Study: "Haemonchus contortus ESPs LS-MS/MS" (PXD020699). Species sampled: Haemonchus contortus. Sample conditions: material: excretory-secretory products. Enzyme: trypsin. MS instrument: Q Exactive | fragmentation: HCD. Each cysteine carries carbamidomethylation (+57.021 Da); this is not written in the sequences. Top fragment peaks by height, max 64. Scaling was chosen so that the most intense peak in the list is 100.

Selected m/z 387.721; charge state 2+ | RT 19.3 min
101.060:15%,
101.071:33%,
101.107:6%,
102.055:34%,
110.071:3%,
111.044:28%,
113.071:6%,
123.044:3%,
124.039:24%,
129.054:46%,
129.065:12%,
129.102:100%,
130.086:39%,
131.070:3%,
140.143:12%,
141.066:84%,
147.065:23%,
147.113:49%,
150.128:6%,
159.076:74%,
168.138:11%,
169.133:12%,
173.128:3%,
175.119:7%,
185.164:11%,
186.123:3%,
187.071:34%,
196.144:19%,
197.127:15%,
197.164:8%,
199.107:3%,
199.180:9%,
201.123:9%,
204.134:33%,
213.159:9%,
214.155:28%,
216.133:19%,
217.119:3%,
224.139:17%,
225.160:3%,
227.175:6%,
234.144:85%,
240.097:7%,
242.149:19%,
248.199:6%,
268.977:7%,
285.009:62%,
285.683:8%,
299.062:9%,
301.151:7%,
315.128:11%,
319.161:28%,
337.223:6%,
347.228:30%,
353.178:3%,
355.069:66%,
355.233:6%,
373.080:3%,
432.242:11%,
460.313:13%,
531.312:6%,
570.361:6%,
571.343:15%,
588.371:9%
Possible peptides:
* GEQIISK: 98%
Formula: C33H59N9O12 | Explained intensity: 45% | Neutral mass: 773.427 Da | Stretches of unproven order: G1-E2
Fragment assignments: 101.07 [imm Q] | 101.11 [imm K] | 102.06 [imm E] | 129.10 [y1-H2O] | 130.09 [y1-NH3] | 147.11 [y1] | 159.08 [a2] | 187.07 [b2] | 216.13 [y2-H2O] | 217.12 [y2-NH3] | 234.14 [y2] | 285.68 [y5-H2O++] | 315.13 [b3] | 347.23 [y3] | 355.23 [int QII] | 460.31 [y4] | 570.36 [y5-H2O] | 571.34 [y5-NH3] | 588.37 [y5]